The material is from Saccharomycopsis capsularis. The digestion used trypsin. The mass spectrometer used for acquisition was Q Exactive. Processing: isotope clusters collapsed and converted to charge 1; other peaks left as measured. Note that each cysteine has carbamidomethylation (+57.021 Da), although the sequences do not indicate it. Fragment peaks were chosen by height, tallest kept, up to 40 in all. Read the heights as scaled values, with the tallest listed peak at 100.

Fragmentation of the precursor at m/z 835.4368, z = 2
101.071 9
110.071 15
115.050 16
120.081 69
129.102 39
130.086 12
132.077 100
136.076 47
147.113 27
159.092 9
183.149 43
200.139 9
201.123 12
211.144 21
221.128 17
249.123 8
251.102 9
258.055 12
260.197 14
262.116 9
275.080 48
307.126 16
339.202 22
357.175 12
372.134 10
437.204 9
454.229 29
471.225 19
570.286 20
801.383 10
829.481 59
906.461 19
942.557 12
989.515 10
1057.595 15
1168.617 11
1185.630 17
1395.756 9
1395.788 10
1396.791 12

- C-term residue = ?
  Lysine, i.e. K.

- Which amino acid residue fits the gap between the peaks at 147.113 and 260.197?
  A residue mass of 113.084, that of leucine or isoleucine (L/I), matches the observed gap of 113.084.

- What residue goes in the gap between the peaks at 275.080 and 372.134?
  The peaks are 97.054 apart, matching proline (P) with residue mass 97.053.

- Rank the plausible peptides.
  NCPLQDLPMLEVLK
Match confidence: secure

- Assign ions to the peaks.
  101.071 is imm Q, 129.102 is y1-H2O, 130.086 is y1-NH3, 147.113 is y1, 258.055 is b2-NH3, 260.197 is y2, 275.080 is b2, 339.202 is int PLQ, 357.175 is int LQD, 372.134 is b3, 454.229 is int PLQD, 471.225 is int PMLE, 829.481 is y7, 1057.595 is y9, 1168.617 is y10-NH3, 1395.788 is y12, 1396.791 is y12 M+1

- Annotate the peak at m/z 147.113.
  m/z 147.113 is due to y1, that is, the last residue (K), charge 1+.